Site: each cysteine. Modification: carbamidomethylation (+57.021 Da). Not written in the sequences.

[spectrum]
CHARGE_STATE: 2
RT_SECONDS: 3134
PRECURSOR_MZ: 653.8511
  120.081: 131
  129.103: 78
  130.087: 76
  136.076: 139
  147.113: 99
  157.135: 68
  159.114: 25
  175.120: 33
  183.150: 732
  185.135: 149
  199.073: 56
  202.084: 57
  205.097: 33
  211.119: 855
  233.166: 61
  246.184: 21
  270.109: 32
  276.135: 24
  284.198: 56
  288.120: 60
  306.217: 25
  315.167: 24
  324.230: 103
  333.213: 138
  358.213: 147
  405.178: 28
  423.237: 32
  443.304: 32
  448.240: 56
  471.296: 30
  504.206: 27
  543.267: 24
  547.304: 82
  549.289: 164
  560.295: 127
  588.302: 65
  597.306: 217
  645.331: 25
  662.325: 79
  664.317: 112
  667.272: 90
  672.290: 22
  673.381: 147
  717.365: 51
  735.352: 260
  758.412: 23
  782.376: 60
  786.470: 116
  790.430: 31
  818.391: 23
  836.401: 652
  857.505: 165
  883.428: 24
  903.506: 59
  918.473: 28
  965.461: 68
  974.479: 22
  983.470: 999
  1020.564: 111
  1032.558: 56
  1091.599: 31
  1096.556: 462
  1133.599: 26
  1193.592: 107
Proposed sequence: LPLFTADTDSVK - 0.99
Monoisotopic mass: 1305.6816 Da
Precursor error: +4.6 ppm
Backbone bonds with an ion: 11 of 11
Order not shown by the fragments: none
Fragment annotation:
120.081: immonium F
129.103: y1-H2O
130.087: y1-NH3
147.113: y1
183.150: a2
246.184: y2
270.109: int. TAD-H2O
288.120: int. TAD
306.217: b3-H2O
324.230: b3
333.213: y3
358.213: int. PLF
443.304: a4
448.240: y4
471.296: b4
549.289: y5
588.302: y11-H2O++
597.306: y11++
645.331: precursor-NH3++
664.317: y6
735.352: y7
758.412: b7
818.391: y8-H2O
836.401: y8
965.461: y9-H2O
974.479: b9
983.470: y9
1096.556: y10
Probable second peptide in the scan: IAVLEADNTELKDQMLR (3+), giving y1 175.120, b3 284.198, y4 547.304, y5 662.325, y6 790.430, y7 903.506, y8 1032.558, y9 1133.599

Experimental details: This one is from Brucella abortus. Conditions of this sample: strain: 104-M; material: cells. The peptides come from proteins digested with trypsin. Which instrument? Q Exactive.